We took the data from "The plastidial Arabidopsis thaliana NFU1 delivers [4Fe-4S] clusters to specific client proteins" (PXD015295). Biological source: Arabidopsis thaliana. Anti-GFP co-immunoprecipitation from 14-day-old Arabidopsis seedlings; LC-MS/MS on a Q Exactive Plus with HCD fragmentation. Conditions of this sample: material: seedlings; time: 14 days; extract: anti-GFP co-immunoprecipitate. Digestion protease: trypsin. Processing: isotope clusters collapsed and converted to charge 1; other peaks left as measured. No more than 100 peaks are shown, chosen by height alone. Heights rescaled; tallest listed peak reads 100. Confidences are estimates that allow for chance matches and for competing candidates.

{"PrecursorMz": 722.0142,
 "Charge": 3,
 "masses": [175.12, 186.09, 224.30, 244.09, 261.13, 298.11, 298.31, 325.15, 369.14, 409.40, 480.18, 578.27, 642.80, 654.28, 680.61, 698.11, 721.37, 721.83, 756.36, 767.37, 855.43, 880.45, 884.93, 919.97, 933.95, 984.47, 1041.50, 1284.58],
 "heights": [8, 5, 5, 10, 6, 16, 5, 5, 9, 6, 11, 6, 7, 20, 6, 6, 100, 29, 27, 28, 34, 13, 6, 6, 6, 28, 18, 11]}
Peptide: NEGRDLAVEGNEIIREAC(triox)K
P(correct): 35%
Alternatives: another sequence or form (prob. 65%)
Observed mass: 2163.021 Da
Annotated peaks:
244.09: b2
298.11: y2
369.14: y3
480.18: y4-H2O
578.27: b11++
642.80: b12++
654.28: y5
756.36: b7
767.37: y6
855.43: b8
880.45: y7
933.95: b17++
984.47: b9
1041.50: b10
1284.58: b12